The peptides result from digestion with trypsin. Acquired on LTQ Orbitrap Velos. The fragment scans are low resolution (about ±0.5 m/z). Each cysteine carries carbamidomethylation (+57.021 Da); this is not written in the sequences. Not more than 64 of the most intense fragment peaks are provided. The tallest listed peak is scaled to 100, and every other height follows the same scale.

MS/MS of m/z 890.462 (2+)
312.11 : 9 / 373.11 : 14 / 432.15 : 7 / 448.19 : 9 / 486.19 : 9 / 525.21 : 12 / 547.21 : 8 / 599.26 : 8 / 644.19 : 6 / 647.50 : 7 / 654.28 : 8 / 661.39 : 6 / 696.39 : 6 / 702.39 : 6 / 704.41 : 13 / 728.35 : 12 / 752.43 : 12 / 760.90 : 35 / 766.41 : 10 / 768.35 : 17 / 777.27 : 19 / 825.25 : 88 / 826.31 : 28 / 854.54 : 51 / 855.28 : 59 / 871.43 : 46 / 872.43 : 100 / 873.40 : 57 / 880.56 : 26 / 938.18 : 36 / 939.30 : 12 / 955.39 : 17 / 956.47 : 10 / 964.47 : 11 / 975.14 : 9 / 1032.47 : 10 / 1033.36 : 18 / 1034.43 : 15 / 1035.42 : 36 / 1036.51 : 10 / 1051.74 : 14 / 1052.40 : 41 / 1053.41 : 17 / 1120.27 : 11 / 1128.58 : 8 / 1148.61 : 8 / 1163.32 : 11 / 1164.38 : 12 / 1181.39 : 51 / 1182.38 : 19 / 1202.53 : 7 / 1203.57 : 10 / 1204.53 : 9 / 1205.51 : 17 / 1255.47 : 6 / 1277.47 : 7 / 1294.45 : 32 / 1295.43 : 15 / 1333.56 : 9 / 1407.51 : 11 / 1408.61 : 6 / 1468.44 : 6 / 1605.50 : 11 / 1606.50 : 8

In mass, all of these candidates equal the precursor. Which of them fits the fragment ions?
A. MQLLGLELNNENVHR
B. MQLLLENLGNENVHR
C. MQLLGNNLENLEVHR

Answer: B
Matched b and y ions by option: 15 for A, 21 for B and 11 for C.

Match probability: 99%
Interpreted peaks: 312.11: y2 | 373.11: b3 | 486.19: b4 | 525.21: y4 | 599.26: b5 | 654.28: y5 | 704.41: y12²⁺ | 728.35: b6 | 760.90: y13²⁺ | 768.35: y6 | 825.25: y7 | 826.31: y7+i | 938.18: y8 | 939.30: y8+i | 955.39: b8 | 956.47: b8+i | 1035.42: y9-NH3 | 1036.51: y9-NH3+i | 1052.40: y9 | 1053.41: y9+i | 1164.38: y10-NH3 | 1181.39: y10 | 1182.38: y10+i | 1255.47: b11 | 1277.47: y11-NH3 | 1294.45: y11 | 1295.43: y11+i | 1407.51: y12 | 1408.61: y12+i